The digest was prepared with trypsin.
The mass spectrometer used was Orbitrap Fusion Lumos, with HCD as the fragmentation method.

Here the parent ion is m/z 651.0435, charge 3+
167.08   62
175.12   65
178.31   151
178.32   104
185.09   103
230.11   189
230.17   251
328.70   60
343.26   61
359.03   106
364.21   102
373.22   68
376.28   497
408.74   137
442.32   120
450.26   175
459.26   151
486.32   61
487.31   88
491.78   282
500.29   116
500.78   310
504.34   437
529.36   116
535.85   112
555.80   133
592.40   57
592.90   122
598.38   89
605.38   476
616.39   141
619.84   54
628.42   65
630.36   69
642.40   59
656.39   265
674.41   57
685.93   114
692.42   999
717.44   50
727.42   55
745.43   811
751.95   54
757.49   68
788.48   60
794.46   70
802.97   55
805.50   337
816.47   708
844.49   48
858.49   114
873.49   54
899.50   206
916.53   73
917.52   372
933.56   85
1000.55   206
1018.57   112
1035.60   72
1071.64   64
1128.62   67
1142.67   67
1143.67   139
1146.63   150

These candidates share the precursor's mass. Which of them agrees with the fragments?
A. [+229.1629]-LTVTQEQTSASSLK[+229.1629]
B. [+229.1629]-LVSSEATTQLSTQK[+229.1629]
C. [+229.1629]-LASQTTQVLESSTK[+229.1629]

Candidate B. b and y ion matches: 2 for A, 15 for B and 2 for C.

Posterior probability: 0.99
Peaks accounted for: y1 at 376.28, y2 at 504.34, y3 at 605.38, y4 at 692.42, y5 at 805.50, y6 at 933.56, b1 at 343.26, b2 at 442.32, b3 at 529.36, b4 at 616.39, b5 at 745.43, b6 at 816.47, b7 at 917.52, b8 at 1018.57, b9 at 1146.63, y2-H2O at 486.32, y2-NH3 at 487.31, y4-H2O at 674.41, y5-NH3 at 788.48, y6-NH3 at 916.53, b4-H2O at 598.38, b5-H2O at 727.42, b7-H2O at 899.50, b8-H2O at 1000.55, b9-H2O at 1128.62, a5 at 717.44, int. TQ at 230.11, intact tag at 230.17